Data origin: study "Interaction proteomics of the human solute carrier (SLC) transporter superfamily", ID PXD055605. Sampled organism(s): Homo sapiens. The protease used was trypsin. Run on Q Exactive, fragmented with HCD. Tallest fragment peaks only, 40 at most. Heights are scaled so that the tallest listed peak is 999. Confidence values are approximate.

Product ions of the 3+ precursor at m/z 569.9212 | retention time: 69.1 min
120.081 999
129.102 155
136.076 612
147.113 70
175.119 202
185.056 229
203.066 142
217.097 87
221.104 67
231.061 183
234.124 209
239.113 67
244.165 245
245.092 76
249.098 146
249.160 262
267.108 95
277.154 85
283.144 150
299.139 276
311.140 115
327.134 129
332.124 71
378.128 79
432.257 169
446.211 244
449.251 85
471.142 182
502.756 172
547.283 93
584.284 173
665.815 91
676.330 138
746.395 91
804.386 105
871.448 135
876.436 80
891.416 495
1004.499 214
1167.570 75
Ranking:
* DDFYYLSQEDKER, probability 99%
Elemental formula: C75H106N18O28 | Calculated mass: 1706.7424 Da | Matched intensity: 71% | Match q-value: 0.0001 | Residues the ladder does not order: K11-E12
Assignments: 120.08 immonium F | 136.08 immonium Y | 175.12 y1+ | 203.07 a2+ | 231.06 b2+ | 249.16 int YL-CO | 277.15 int YL | 283.14 int FY-CO | 299.14 int YY-CO | 311.14 int FY | 327.13 int YY | 378.13 b3+ | 432.26 y3+ | 446.21 y7++ | 502.76 y8++ | 547.28 y4+ | 584.28 y9++ | 665.82 y10++ | 676.33 y5+ | 804.39 y6+ | 891.42 y7+ | 1004.50 y8+ | 1167.57 y9+